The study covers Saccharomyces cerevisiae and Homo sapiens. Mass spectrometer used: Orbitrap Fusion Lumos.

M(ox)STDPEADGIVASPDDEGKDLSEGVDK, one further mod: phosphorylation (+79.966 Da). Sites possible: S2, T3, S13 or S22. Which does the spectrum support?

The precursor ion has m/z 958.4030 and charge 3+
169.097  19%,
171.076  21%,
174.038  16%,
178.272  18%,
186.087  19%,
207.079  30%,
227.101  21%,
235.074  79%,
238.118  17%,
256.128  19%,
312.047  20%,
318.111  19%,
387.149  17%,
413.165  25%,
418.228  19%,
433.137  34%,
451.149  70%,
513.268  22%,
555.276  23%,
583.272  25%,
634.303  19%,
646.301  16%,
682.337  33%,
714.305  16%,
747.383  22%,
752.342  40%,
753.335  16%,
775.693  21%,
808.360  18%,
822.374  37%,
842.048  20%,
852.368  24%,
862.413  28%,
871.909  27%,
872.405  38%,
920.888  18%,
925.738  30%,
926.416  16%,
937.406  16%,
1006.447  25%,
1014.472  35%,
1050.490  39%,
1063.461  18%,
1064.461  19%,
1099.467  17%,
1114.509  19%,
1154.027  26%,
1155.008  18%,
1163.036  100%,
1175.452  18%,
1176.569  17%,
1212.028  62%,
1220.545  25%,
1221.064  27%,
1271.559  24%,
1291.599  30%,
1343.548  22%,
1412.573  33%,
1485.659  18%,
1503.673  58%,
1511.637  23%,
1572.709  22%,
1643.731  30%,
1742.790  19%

The modification is located at S13, i.e. M(ox)STDPEADGIVAS(ph)PDDEGKDLSEGVDK. On the basis of y14++ at 752.342, y12+ at 1291.599 and y14+ at 1503.673, the site that fits is S13, not S22. Localization to S13 is in line with b4+ at 451.149, y17++ at 920.888 and y23++ at 1212.028; localization to T3 is not. Ion evidence (b2+ at 235.074, b4+ at 451.149 and y23++ at 1212.028) fits S13, not S2.

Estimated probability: 99%
Fragment assignments: y4+ = 418.228, y6+ = 634.303, y7+ = 747.383, y8+ = 862.413, y11+ = 1176.569, y12+ = 1291.599, y12++ = 646.301, y14+ = 1503.673, y14++ = 752.342, y17++ = 920.888, y20++ = 1063.461, y23++ = 1212.028, b2+ = 235.074, b4+ = 451.149, y14-H2O+ = 1485.659, y15-H3PO4+ = 1572.709, y16-H3PO4+ = 1643.731, y16-H3PO4++ = 822.374, y17-H3PO4+ = 1742.790, y17-H3PO4++ = 871.909, y20-H3PO4++ = 1014.472, y23-H3PO4++ = 1163.036, y24-H3PO4++ = 1220.545, b2-CH4SO+ = 171.076, b3-H2O+ = 318.111, b4-CH4SO+ = 387.149, b4-H2O+ = 433.137, a2+ = 207.079, prec-H3PO4+++ = 925.738, internal PE = 227.101, internal DPEA = 413.165, internal PEADGI = 583.272, y17-H3PO4++ isotope = 872.405, y24-H3PO4++ isotope = 1221.064